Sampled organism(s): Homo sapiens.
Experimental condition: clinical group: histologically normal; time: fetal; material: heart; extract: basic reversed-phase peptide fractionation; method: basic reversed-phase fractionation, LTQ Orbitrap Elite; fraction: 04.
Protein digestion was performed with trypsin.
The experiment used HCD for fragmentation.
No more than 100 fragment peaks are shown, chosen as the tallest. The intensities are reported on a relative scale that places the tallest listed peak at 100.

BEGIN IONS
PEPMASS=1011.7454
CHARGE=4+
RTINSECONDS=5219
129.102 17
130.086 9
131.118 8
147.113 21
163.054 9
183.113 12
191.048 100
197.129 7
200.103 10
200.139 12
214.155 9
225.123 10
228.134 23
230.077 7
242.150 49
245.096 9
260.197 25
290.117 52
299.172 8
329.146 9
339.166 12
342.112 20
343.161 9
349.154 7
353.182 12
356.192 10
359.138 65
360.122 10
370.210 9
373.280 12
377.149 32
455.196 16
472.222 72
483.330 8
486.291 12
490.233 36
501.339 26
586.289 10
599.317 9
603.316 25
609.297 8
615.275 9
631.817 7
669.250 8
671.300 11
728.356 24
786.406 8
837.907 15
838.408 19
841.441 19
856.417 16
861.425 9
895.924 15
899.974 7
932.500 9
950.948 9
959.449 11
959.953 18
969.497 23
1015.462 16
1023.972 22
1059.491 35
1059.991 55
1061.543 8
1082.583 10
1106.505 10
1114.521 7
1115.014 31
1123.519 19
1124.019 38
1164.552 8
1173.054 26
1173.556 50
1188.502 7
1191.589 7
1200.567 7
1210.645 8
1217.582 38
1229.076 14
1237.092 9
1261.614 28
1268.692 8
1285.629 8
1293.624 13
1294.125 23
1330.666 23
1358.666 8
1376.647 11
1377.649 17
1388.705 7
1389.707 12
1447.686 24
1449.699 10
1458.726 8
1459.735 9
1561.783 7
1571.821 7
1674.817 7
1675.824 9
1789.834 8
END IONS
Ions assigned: 147.113: y1, 260.197: y2, 373.280: y3, 501.339: y4, 932.500: y7, 1061.543: y8, 1261.614: y10, 1376.647: y11, 1447.686: y12, 1674.817: y14, 837.907: y14²⁺, 1789.834: y15, 959.449: y16²⁺, 1023.972: y17²⁺, 1059.491: y18²⁺, 1123.519: y19²⁺, 1173.054: y20²⁺, 1237.092: y21²⁺, 1293.624: y22²⁺, 191.048: b1, 290.117: b2, 377.149: b3, 490.233: b4, 603.316: b5, 1217.582: b10, 609.297: b10²⁺, 1330.666: b11, 1458.726: b12, 1571.821: b13, 786.406: b13²⁺, 899.974: b15²⁺, 129.102: y1-H2O, 130.086: y1-NH3, 483.330: y4-H2O, 1173.556: y9-NH3, 1015.462: y17-NH3²⁺, 1114.521: y19-H2O²⁺, 1115.014: y19-NH3²⁺, 359.138: b3-H2O, 472.222: b4-H2O, 163.054: a1, 349.154: a3, 200.103: int. QA, 200.139: int. QV-CO, 214.155: int. LQ-CO, 228.134: int. QV, 230.077: int. ND, 242.150: int. LQ, 299.172: int. VQA, 329.146: int. QAE, 343.161: int. NDL, 356.192: int. QVQ, 370.210: int. QLQ, 838.408: y14²⁺ isotope, 959.953: y16²⁺ isotope, 1059.991: y18²⁺ isotope, 1124.019: y19²⁺ isotope, 1294.125: y22²⁺ isotope, 1377.649: y11 isotope, 1459.735: b12 isotope, 1675.824: y14 isotope
Possible identities:
- [+43.0058]-M[+15.9949]VSLLQEKNDLQLQVQAEQDNLADAEERC[+57.0215]DQLIK [high]
PTMs: carbamylation on the N-terminus, oxidation on M1 and carbamidomethylation on C29 | Elemental formula: C167H279N49O63S2 | Calculated monoisotopic mass: 4042.9576 Da | Precursor error: -1.3 ppm | Cleavages seen: 25 of 33 | Neutral mass: 4042.952 Da | Stretches of unproven order: Q6-D10, N21-L22, A25-E26, R28-D30